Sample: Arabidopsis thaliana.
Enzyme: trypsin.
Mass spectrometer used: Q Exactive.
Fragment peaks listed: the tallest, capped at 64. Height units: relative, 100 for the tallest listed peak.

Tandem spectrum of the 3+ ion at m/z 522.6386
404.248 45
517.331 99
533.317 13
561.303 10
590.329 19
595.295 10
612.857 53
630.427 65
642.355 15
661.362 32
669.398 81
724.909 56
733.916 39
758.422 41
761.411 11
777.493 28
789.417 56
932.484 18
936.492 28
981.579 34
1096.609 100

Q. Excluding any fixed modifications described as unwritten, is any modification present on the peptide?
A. None to report.

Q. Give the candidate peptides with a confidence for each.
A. VELKDGFFILKEK
Chance of being right: 99%

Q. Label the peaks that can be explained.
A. 404.248 [y3]; 517.331 [y4]; 630.427 [y5]; 777.493 [y6]; 981.579 [y8]; 1096.609 [y9]; 612.857 [y10^2]; 669.398 [y11^2]; 733.916 [y12^2]; 642.355 [b6]; 789.417 [b7]; 936.492 [b8]; 724.909 [y12-H2O^2]

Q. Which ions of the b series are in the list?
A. b6, b7 and b8.

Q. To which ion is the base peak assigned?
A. The peak at m/z 1096.609 is y9: the last 9 residues (DGFFILKEK), charge 1+.